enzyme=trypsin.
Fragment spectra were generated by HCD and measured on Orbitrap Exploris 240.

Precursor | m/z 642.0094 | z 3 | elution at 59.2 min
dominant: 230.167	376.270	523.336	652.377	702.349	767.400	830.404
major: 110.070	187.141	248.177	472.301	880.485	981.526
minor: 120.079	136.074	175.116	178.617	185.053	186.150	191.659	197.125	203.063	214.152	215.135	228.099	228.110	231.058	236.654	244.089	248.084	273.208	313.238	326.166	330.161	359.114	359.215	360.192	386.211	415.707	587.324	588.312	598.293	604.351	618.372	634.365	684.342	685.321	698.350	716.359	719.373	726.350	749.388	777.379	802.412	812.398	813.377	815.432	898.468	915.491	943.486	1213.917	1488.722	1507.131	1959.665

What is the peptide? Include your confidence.
1. NK[TMT6plex]DDQITLDEFK[TMT6plex] (99%)

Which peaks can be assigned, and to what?
m/z 120.079: immonium F
m/z 187.141: int. IT-CO
m/z 197.125: int. IT-H2O
m/z 203.063: int. DD-CO
m/z 215.135: int. IT
m/z 230.167: tag ion
m/z 231.058: int. DD
m/z 236.654: b2 2+
m/z 244.089: int. DQ
m/z 330.161: int. TLD
m/z 359.114: int. DDQ
m/z 376.270: y1
m/z 415.707: b5 2+
m/z 472.301: b2
m/z 523.336: y2
m/z 587.324: b3
m/z 588.312: int. K[TMT6plex]DD
m/z 634.365: y3-H2O
m/z 652.377: y3
m/z 684.342: b4-H2O
m/z 685.321: b4-NH3
m/z 702.349: b4
m/z 749.388: y4-H2O
m/z 767.400: y4
m/z 802.412: a5
m/z 812.398: b5-H2O
m/z 813.377: b5-NH3
m/z 830.404: b5
m/z 880.485: y5
m/z 915.491: a6
m/z 943.486: b6
m/z 981.526: y6